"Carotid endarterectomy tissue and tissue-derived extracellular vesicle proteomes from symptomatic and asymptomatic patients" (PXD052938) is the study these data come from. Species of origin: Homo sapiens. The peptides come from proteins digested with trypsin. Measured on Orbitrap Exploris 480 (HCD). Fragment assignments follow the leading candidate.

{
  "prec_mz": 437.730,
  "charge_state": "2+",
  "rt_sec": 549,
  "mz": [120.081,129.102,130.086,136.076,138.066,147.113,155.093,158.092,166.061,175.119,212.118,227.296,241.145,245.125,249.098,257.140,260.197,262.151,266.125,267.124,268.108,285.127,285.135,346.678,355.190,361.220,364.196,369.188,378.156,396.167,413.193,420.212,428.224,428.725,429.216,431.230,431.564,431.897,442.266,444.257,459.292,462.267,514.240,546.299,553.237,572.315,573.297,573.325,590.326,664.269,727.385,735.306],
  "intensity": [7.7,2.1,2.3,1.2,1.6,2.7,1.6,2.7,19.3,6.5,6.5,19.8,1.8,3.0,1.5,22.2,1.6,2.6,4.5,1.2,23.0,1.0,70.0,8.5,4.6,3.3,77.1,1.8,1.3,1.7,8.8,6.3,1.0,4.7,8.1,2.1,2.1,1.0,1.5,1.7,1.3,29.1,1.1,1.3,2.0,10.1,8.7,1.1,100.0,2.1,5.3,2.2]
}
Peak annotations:
mz,ion
175.119,y1
262.151,y2
361.220,y3
462.267,y4
590.326,y5
727.385,y6
364.196,y6(2+)
285.135,b2
413.193,b3
514.240,b4
158.092,y1-NH3
245.125,y2-NH3
444.257,y4-H2O
572.315,y5-H2O
573.297,y5-NH3
355.190,y6-H2O(2+)
267.124,b2-H2O
396.167,b3-NH3
257.140,a2
428.725,prec-H2O(2+)
429.216,prec-NH3(2+)
266.125,internal HQ
120.081,immonium F
Peptide: FHQTVSR - 0.99
Modifications: none; Calculated monoisotopic mass: 873.4457 Da; Bond coverage: 6 of 6; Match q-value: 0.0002; Protein match: Collagen alpha-1(VI) chain (COL6A1, P12109); Position in protein: 1017-1023; Species: Homo sapiens; Precursor neutral mass: 873.445 Da; Stretches of unproven order: none